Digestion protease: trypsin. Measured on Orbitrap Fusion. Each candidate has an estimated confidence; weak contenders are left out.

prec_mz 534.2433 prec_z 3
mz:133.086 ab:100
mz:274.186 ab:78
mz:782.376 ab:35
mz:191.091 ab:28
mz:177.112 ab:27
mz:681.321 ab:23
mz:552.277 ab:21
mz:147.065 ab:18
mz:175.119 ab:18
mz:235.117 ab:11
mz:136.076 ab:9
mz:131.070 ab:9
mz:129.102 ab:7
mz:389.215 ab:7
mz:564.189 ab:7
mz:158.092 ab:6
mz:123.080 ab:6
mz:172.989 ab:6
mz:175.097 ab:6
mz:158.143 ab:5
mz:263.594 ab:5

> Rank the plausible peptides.
ADTM[+15.9949]EAALTEYDVR
Chance of being right: 99%

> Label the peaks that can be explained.
immonium Y at 136.076; y1-NH3 at 158.092; y1 at 175.119; y2 at 274.186; y3 at 389.215; y4 at 552.277; b5 at 564.189; y5 at 681.321; y6 at 782.376